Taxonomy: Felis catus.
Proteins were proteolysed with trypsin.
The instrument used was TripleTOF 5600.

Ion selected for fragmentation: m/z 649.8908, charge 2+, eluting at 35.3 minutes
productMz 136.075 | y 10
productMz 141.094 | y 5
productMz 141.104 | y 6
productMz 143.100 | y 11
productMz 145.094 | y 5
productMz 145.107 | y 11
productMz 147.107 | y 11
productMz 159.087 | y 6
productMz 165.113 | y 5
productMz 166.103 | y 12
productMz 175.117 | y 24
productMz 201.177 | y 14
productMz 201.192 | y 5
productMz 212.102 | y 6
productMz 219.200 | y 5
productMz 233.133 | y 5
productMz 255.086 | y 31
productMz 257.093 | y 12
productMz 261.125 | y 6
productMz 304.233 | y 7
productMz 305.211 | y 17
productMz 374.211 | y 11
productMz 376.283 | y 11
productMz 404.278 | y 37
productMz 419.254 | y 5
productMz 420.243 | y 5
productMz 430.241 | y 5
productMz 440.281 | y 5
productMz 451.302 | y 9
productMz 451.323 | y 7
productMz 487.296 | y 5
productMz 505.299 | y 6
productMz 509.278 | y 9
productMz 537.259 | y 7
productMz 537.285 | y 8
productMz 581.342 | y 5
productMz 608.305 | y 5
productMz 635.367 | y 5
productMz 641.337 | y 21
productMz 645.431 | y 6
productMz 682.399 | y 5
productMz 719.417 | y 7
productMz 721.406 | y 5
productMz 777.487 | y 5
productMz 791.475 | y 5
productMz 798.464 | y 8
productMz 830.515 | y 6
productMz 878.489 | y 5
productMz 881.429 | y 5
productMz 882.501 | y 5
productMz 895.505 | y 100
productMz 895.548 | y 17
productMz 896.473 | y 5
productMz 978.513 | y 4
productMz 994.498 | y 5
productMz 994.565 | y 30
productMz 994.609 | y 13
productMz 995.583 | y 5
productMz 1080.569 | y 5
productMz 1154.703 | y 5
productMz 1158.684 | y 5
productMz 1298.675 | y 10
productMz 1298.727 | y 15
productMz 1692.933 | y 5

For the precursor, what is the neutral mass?
That works out to 1297.767 Da: (m/z − 1.00728) × 2.

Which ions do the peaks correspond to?
136.08 -> imm. Y; 175.12 -> y_1; 305.21 -> cleaved tag; 374.21 -> int PYL; 376.28 -> a_1; 404.28 -> b_1; 777.49 -> b_4; 798.46 -> y_6; 878.49 -> y_7-NH3; 895.51 -> y_7

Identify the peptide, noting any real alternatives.
[iTRAQ8plex]-VPYLYIAR, probability 0.95

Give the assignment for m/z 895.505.
At m/z 895.505 the ion is y_7, which denotes the last 7 residues (PYLYIAR), charge 1+.

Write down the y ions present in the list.
y1, y6 and y7.